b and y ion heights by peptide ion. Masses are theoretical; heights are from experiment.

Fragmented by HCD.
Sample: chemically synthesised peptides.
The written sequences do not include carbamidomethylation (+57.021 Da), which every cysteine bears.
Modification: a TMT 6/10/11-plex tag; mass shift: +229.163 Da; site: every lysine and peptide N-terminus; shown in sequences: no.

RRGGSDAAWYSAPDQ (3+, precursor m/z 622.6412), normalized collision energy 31
mz:147.08; y:240; id:y1 | mz:262.10; y:200; id:y2 | mz:359.16; y:830; id:y3 | mz:429.74; y:300; id:b6^2+ | mz:430.19; y:60; id:y4 |
mz:465.26; y:20; id:b7^2+ | mz:500.78; y:90; id:b8^2+ | mz:593.82; y:210; id:b9^2+ | mz:675.35; y:200; id:b10^2+ | mz:718.87; y:470; id:b11^2+ |
mz:754.38; y:1000; id:b12^2+ | mz:858.47; y:20; id:b6 | mz:860.42; y:250; id:b14^2+

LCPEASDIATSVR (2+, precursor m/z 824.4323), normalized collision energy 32
mz:175.12; y:610; id:y1 | mz:274.19; y:200; id:y2 | mz:343.25; y:900; id:b1 | mz:361.22; y:100; id:y3 | mz:462.27; y:40; id:y4 |
mz:503.28; y:900; id:b2 | mz:533.30; y:120; id:y5 | mz:646.39; y:1000; id:y6 | mz:653.31; y:60; id:y12^2+ | mz:729.38; y:210; id:b4 |
mz:761.42; y:110; id:y7 | mz:800.42; y:120; id:b5 | mz:848.45; y:120; id:y8 | mz:887.45; y:80; id:b6 | mz:919.48; y:230; id:y9 |
mz:1002.48; y:930; id:b7 | mz:1048.53; y:90; id:y10 | mz:1115.56; y:150; id:b8 | mz:1145.58; y:970; id:y11 | mz:1186.60; y:150; id:b9 |
mz:1305.61; y:660; id:y12 | mz:1374.68; y:110; id:b11 | mz:1473.75; y:160; id:b12

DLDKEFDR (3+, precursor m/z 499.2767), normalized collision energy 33
mz:175.12; y:580; id:y1 | mz:345.20; y:110; id:b1 | mz:437.21; y:100; id:y3 | mz:458.28; y:30; id:b2 | mz:462.26; y:360; id:y5^2+ |
mz:465.79; y:120; id:b4^2+ | mz:519.77; y:30; id:y6^2+ | mz:530.31; y:380; id:b5^2+ | mz:566.26; y:20; id:y4 | mz:573.31; y:230; id:b3 |
mz:576.32; y:210; id:y7^2+ | mz:603.84; y:140; id:b6^2+ | mz:661.36; y:1000; id:b7^2+

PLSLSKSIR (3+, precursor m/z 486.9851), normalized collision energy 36
mz:175.12; y:1000; id:y1 | mz:288.20; y:70; id:y2 | mz:366.75; y:30; id:y4^2+ | mz:375.24; y:30; id:y3 | mz:410.27; y:60; id:y5^2+ |
mz:440.31; y:200; id:b2 | mz:466.81; y:50; id:y6^2+ | mz:510.32; y:180; id:y7^2+ | mz:527.34; y:370; id:b3 | mz:542.86; y:360; id:b6^2+ |
mz:566.87; y:160; id:y8^2+ | mz:586.38; y:750; id:b7^2+ | mz:640.42; y:130; id:b4 | mz:642.92; y:550; id:b8^2+ | mz:727.46; y:50; id:b5 |
mz:819.52; y:100; id:y5 | mz:932.61; y:60; id:y6 | mz:1019.64; y:100; id:y7 | mz:1132.73; y:110; id:y8

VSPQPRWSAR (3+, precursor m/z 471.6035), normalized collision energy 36
mz:175.12; y:520; id:y1 | mz:246.16; y:40; id:y2 | mz:329.24; y:240; id:b1 | mz:333.19; y:120; id:y3 | mz:386.71; y:80; id:y6^2+ |
mz:416.27; y:1000; id:b2 | mz:447.77; y:110; id:b6^2+ | mz:499.27; y:150; id:y8^2+ | mz:513.32; y:10; id:b3 | mz:519.27; y:270; id:y4 |
mz:540.81; y:20; id:b7^2+ | mz:542.79; y:210; id:y9^2+ | mz:584.33; y:160; id:b8^2+ | mz:619.85; y:160; id:b9^2+ | mz:641.38; y:220; id:b4 |
mz:772.42; y:20; id:y6 | mz:997.53; y:10; id:y8 | mz:1084.56; y:30; id:y9

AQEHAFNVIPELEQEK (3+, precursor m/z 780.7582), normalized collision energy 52
mz:301.21; y:190; id:b1 | mz:348.19; y:1000; id:b4^2+ | mz:376.28; y:100; id:y1 | mz:383.71; y:220; id:b5^2+ | mz:429.27; y:360; id:b2 |
mz:457.24; y:20; id:b6^2+ | mz:505.32; y:40; id:y2 | mz:514.26; y:20; id:b7^2+ | mz:558.31; y:800; id:b3 | mz:633.38; y:20; id:y3 |
mz:695.37; y:100; id:b4 | mz:762.42; y:10; id:y4 | mz:766.40; y:40; id:b5

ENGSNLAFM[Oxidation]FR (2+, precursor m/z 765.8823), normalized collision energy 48
mz:175.12; y:520; id:y1 | mz:322.19; y:190; id:y2 | mz:359.21; y:320; id:b1 | mz:473.26; y:140; id:b2 | mz:530.28; y:160; id:b3 |
mz:617.31; y:240; id:b4 | mz:731.35; y:1000; id:b5 | mz:844.44; y:260; id:b6 | mz:915.47; y:180; id:b7

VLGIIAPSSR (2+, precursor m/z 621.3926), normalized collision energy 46
mz:175.12; y:570; id:y1 | mz:262.15; y:90; id:y2 | mz:329.24; y:680; id:b1 | mz:349.18; y:20; id:y3 | mz:442.32; y:290; id:b2 |
mz:446.24; y:330; id:y4 | mz:499.34; y:1000; id:b3 | mz:517.27; y:210; id:y5 | mz:612.43; y:840; id:b4 | mz:630.36; y:120; id:y6 |
mz:725.51; y:300; id:b5 | mz:743.44; y:40; id:y7 | mz:796.55; y:100; id:b6 | mz:800.46; y:210; id:y8 | mz:913.55; y:220; id:y9

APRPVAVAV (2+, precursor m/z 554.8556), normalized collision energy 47
mz:118.09; y:280; id:y1 | mz:189.12; y:400; id:y2 | mz:301.21; y:1000; id:b1 | mz:326.21; y:80; id:b4^2+ | mz:375.74; y:227; id:b5^2+ |
mz:398.26; y:80; id:b2 | mz:411.26; y:400; id:b6^2+ | mz:460.80; y:147; id:b7^2+ | mz:496.32; y:40; id:b8^2+ | mz:554.36; y:53; id:b3 |
mz:555.35; y:213; id:y6 | mz:651.41; y:13; id:b4 | mz:750.48; y:40; id:b5 | mz:808.50; y:160; id:y8 | mz:821.52; y:93; id:b6 |
mz:920.59; y:13; id:b7

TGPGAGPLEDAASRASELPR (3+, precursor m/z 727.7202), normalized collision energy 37
mz:175.12; y:180; id:y1 | mz:272.17; y:150; id:y2 | mz:331.22; y:200; id:b1 | mz:385.26; y:310; id:y3 | mz:388.24; y:160; id:b2 |
mz:414.74; y:10; id:y7^2+ | mz:458.25; y:20; id:y8^2+ | mz:493.77; y:30; id:y9^2+ | mz:514.30; y:30; id:y4 | mz:529.29; y:1000; id:y10^2+ |
mz:542.31; y:100; id:b4 | mz:586.80; y:190; id:y11^2+ | mz:601.33; y:70; id:y5 | mz:613.35; y:170; id:b5 | mz:651.33; y:10; id:y12^2+ |
mz:670.37; y:390; id:b6 | mz:672.37; y:140; id:y6 | mz:755.40; y:40; id:b14^2+ | mz:756.39; y:60; id:y14^2+ | mz:784.90; y:80; id:y15^2+ |
mz:820.42; y:30; id:y16^2+ | mz:834.43; y:30; id:b16^2+ | mz:848.93; y:20; id:y17^2+ | mz:880.51; y:50; id:b8 | mz:897.46; y:100; id:y18^2+ |
mz:898.95; y:270; id:b17^2+ | mz:925.97; y:170; id:y19^2+ | mz:955.49; y:90; id:b18^2+ | mz:1004.02; y:60; id:b19^2+ | mz:1009.55; y:40; id:b9 |
mz:1057.57; y:40; id:y10 | mz:1124.58; y:140; id:b10 | mz:1266.65; y:10; id:b12

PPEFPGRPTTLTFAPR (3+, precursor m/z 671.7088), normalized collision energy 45
mz:172.11; y:150; id:y3^2+ | mz:175.12; y:1000; id:y1 | mz:272.17; y:370; id:y2 | mz:296.17; y:50; id:y5^2+ | mz:327.22; y:100; id:b1 |
mz:343.21; y:170; id:y3 | mz:490.28; y:140; id:y4 | mz:553.32; y:790; id:b3 | mz:554.31; y:180; id:b8^2+ | mz:591.32; y:140; id:y5 |
mz:655.36; y:70; id:b10^2+ | mz:657.37; y:120; id:y12^2+ | mz:700.39; y:440; id:b4 | mz:704.41; y:160; id:y6 | mz:730.90; y:90; id:y13^2+ |
mz:762.42; y:90; id:b12^2+ | mz:797.44; y:60; id:b5 | mz:805.46; y:170; id:y7 | mz:843.95; y:60; id:y15^2+ | mz:854.46; y:90; id:b6 |
mz:871.48; y:170; id:b14^2+ | mz:906.50; y:110; id:y8 | mz:920.00; y:50; id:b15^2+ | mz:1003.56; y:480; id:y9

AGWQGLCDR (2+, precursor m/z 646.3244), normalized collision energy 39
mz:175.12; y:1000; id:y1 | mz:290.15; y:90; id:y2 | mz:301.21; y:230; id:b1 | mz:358.23; y:210; id:b2 | mz:450.18; y:60; id:y3 |
mz:544.31; y:230; id:b3 | mz:563.26; y:30; id:y4 | mz:620.28; y:150; id:y5 | mz:672.37; y:240; id:b4 | mz:729.39; y:400; id:b5 |
mz:748.34; y:80; id:y6 | mz:842.47; y:160; id:b6 | mz:934.42; y:60; id:y7 | mz:991.44; y:200; id:y8 | mz:1117.53; y:150; id:b8